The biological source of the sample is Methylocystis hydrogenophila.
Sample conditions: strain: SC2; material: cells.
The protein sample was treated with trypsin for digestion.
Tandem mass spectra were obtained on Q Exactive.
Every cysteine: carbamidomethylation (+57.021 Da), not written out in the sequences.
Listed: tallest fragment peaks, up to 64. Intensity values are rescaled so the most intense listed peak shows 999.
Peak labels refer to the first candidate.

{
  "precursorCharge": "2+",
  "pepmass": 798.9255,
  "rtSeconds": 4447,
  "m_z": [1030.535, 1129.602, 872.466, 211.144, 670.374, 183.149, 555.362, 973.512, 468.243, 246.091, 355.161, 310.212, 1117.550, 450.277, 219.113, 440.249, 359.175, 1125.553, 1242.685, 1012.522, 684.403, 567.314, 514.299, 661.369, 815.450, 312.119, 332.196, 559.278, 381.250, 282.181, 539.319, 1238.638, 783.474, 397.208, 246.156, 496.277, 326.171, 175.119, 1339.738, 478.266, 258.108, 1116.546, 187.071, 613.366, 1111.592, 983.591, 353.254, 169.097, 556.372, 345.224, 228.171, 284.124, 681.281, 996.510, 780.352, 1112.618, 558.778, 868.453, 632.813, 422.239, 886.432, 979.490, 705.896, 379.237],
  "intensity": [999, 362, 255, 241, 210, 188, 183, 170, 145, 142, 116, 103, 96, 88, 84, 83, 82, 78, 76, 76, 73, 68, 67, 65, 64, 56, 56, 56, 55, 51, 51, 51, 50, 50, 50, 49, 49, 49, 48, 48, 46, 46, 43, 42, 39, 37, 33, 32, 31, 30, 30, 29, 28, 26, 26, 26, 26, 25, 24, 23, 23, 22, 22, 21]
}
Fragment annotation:
- internal-AP, 169.097
- y_1+, 175.119
- internal-PL-CO, 183.149
- b_2+, 187.071
- internal-PL, 211.144
- y_2+, 246.156
- b_3+, 258.108
- internal-APL, 282.181
- internal-DAP, 284.124
- internal-PLV, 310.212
- y_3+, 345.224
- b_4+, 355.161
- internal-APLV, 381.250
- internal-DAPL, 397.208
- a_5+, 440.249
- b_5+, 468.243
- a_6+, 539.319
- y_5+, 555.362
- b_6+, 567.314
- y_13-H2O++, 661.369
- y_13++, 670.374
- y_6+, 684.403
- y_14++, 705.896
- y_7+, 815.450
- y_8+, 872.466
- y_9+, 973.512
- y_10-H2O+, 1012.522
- y_10+, 1030.535
- y_11-H2O+, 1111.592
- y_11+, 1129.602
- y_12+, 1242.685
- y_13+, 1339.738
Suggested sequence: ADAPLVGTGMEPIVAR
Reliability: 0.99
Other candidates: none in contention
Calculated monoisotopic mass: 1595.8341 Da
Intensity explained: 73%
Cleavages seen: 13 of 15
Protein match: DNA-directed RNA polymerase subunit beta (rpoB, A0ABX6EIZ4)
Observed mass: 1595.836 Da
Order taken from the database: A1-D2, P12-I13